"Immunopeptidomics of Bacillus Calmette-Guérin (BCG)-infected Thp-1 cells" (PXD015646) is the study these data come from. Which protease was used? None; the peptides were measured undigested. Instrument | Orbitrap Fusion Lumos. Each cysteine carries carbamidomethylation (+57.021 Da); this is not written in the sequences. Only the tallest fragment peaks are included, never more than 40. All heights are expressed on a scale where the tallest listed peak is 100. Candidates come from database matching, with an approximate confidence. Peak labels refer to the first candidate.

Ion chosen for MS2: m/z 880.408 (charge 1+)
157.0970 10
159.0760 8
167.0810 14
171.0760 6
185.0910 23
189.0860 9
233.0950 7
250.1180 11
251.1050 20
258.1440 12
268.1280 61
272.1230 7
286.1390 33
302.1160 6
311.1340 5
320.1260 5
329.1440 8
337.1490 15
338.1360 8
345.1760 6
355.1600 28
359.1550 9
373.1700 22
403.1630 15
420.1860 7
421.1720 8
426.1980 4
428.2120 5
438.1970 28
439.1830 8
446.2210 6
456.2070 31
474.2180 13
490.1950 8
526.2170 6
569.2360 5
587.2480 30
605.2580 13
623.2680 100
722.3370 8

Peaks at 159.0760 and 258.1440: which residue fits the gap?
Subtraction gives 99.0680, which matches the residue mass of valine (V) (99.0684).

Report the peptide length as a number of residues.
9 residues in total.

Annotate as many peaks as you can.
623.27 y6
268.13 internal PST-H2O
286.14 internal PST
373.17 internal PSTS
251.11 y2
605.26 y6-H2O
474.22 internal PSTST
258.14 b3
722.34 y7
421.17 y4-H2O
338.14 y3
159.08 b2
439.18 y4
233.10 y2-H2O
526.22 y5
320.13 y3-H2O

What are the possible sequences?
SAVPSTSTM
Confidence: confident